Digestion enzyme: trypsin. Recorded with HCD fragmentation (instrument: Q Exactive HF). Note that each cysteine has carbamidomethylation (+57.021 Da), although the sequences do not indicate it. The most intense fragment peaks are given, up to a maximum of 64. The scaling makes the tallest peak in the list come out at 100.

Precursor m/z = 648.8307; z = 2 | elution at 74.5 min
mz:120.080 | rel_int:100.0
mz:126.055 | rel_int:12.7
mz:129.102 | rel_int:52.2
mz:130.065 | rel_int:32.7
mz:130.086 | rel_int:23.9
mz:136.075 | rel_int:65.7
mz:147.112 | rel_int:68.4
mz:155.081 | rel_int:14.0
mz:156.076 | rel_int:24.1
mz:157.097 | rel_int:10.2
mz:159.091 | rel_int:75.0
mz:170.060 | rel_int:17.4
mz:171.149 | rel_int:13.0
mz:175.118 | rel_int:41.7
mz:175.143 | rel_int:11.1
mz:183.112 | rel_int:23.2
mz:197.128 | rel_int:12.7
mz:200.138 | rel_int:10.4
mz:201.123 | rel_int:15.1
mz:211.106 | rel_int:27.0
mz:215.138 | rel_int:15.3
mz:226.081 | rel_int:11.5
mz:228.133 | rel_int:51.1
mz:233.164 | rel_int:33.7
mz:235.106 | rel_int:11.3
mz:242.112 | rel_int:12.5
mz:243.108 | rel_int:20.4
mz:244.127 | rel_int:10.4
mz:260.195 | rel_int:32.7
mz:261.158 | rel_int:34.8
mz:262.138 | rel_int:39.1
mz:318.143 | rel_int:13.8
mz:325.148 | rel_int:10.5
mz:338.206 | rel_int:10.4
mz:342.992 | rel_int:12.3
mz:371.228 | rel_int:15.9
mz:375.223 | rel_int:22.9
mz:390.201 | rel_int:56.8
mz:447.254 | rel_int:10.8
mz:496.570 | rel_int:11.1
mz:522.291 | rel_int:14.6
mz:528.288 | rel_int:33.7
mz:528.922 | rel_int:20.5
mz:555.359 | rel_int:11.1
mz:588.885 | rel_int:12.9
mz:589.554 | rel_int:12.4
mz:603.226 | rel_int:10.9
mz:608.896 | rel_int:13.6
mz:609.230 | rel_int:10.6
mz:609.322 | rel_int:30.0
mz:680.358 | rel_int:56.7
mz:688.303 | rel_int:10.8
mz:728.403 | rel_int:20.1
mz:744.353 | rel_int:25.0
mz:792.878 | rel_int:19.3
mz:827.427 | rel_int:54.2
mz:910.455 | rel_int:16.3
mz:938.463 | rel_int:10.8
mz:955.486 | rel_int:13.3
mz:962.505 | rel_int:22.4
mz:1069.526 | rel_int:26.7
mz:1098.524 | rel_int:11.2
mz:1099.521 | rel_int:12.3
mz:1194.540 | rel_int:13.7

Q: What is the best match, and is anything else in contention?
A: LNNQFASFIDK [high, 99%]

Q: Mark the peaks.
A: imm(F) at 120.080; y_1-H2O+ at 129.102; y_1-NH3+ at 130.086; y_1+ at 147.112; a_2+ at 200.138; b_2-NH3+ at 211.106; b_2+ at 228.133; y_2-H2O+ at 244.127; y_2+ at 262.138; b_3-NH3+ at 325.148; y_3+ at 375.223; y_4+ at 522.291; y_5+ at 609.322; y_6+ at 680.358; y_7+ at 827.427; y_8-NH3+ at 938.463; y_8+ at 955.486; y_9+ at 1069.526

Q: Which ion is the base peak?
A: You are looking at imm(F) at m/z 120.080, which corresponds to the immonium ion of phenylalanine.

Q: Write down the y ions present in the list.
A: y1, y2, y3, y4, y5, y6, y7, y8 and y9.